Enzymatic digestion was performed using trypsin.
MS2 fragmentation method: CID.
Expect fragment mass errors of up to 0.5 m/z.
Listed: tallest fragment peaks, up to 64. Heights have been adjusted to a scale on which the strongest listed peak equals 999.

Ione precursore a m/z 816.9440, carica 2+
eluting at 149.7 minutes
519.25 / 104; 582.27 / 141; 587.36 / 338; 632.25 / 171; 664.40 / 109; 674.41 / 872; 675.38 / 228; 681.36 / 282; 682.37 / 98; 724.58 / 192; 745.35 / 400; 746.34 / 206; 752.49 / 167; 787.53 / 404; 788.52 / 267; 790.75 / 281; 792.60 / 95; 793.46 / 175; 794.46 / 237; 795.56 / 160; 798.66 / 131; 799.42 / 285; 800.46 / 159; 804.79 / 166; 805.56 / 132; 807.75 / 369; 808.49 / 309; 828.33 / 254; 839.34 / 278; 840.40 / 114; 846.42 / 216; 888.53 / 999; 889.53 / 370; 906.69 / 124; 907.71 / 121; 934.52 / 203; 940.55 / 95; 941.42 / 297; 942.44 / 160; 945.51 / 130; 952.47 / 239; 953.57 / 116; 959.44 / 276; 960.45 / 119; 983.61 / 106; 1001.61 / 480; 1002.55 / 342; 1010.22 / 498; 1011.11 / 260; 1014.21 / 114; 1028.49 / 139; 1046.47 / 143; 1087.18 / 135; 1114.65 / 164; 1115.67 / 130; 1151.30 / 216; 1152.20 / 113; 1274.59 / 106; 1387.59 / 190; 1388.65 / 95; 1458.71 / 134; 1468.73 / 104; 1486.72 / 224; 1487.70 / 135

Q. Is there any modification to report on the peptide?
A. Modifications to report: none.

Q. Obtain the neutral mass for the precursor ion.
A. 1631.873 Da, calculated as (m/z − 1.00728) × 2.

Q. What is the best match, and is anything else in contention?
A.
* MEEELLTLSDLIVK (secure, 99%)

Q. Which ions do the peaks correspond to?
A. b4+ = 519.25; y5+ = 587.36; b5+ = 632.25; y6+ = 674.41; y6+ isotope = 675.38; b6+ = 745.35; b6+ isotope = 746.34; y7+ = 787.53; y7+ isotope = 788.52; parent-H2O++ = 807.75; b7-H2O+ = 828.33; b7+ = 846.42; y8+ = 888.53; y8+ isotope = 889.53; b8-H2O+ = 941.42; b8-H2O+ isotope = 942.44; b8+ = 959.44; b8+ isotope = 960.45; y9-H2O+ = 983.61; y9+ = 1001.61; y9+ isotope = 1002.55; b9-H2O+ = 1028.49; b9+ = 1046.47; y10+ = 1114.65; y10+ isotope = 1115.67; b11+ = 1274.59; b12+ = 1387.59; b12+ isotope = 1388.65; b13-H2O+ = 1468.73; b13+ = 1486.72; b13+ isotope = 1487.70

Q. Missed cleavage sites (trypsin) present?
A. Zero.